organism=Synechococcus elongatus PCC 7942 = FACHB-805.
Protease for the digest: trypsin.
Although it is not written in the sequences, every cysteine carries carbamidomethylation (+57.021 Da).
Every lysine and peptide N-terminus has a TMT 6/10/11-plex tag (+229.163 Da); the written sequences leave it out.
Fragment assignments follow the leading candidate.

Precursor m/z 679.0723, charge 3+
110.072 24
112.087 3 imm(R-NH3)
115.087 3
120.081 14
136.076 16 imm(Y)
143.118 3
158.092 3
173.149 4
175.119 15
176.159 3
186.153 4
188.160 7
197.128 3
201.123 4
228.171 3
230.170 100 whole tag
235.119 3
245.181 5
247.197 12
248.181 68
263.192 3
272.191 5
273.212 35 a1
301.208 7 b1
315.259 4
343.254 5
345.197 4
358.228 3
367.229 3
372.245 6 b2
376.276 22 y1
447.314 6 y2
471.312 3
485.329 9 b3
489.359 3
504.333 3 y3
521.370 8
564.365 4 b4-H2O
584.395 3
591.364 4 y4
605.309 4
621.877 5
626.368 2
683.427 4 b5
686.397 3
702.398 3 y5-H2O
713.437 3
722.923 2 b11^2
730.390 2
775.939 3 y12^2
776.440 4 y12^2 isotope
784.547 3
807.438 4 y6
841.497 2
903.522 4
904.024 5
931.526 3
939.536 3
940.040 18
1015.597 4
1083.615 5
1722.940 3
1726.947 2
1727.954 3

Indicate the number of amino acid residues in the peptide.
The peptide is 15 residues long.

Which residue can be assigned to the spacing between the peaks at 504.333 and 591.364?
Subtraction gives 87.031, which matches the residue mass of serine (S) (87.032).

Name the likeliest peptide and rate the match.
AALPTIRYLSESGAK (prob. 0.99)

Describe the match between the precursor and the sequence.
The expected m/z is 679.0699, making the error +3.5 ppm.